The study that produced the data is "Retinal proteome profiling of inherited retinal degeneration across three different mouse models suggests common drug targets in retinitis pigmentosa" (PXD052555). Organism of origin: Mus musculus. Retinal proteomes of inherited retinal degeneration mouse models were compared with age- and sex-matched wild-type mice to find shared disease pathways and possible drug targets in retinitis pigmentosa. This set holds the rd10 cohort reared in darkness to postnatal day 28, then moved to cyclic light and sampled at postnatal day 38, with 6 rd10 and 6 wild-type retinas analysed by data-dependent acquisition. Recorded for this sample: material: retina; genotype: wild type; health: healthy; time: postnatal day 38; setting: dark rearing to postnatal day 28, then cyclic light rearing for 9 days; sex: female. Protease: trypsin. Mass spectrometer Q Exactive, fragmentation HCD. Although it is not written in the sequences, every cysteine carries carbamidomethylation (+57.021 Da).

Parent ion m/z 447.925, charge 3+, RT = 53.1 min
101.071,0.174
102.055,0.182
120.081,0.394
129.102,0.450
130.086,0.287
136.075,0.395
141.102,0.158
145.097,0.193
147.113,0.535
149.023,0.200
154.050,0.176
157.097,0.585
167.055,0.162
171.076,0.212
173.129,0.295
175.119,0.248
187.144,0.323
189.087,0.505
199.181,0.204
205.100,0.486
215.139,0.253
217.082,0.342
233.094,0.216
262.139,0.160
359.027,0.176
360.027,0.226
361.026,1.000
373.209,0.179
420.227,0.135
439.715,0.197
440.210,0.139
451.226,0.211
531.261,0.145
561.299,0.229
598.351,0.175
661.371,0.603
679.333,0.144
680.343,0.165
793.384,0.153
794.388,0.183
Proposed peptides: {"SEITLVTPKPEK": "probable, 90%"}
PTMs: none | Formula: C60H104N14O20 | Monoisotopic mass: 1340.7551 Da | Matched intensity: 24% | Observed mass: 1340.753 Da
Annotated peaks: y1 at 147.113, a2 at 189.087, y1-H2O at 129.102, b2 at 217.082, y1-NH3 at 130.086, Imm-E at 102.055, y3 at 373.209, y5 at 598.351